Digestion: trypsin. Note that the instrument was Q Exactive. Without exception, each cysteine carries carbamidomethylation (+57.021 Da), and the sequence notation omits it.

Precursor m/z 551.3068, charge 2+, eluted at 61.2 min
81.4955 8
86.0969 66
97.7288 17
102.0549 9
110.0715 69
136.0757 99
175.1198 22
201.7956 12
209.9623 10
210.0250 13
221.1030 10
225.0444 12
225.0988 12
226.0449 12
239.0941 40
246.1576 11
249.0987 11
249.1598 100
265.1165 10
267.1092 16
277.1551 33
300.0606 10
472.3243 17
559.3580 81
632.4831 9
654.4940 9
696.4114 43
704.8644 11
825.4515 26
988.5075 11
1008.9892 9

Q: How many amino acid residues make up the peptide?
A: The peptide has 9 residues.

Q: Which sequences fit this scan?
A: LYEHSLLAR, 99%

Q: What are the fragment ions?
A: imm(L/I) at 86.0969, imm(E) at 102.0549, imm(H) at 110.0715, imm(Y) at 136.0757, y1 at 175.1198, int. HS at 225.0988, y2 at 246.1576, int. EH-H2O at 249.0987, a2 at 249.1598, int. EH at 267.1092, b2 at 277.1551, y4 at 472.3243, y5 at 559.3580, y6 at 696.4114, y7 at 825.4515, y8 at 988.5075

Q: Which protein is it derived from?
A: Uncharacterized protein (CHLRE_02g091450v5, A0A2K3E198), residues 315 to 323.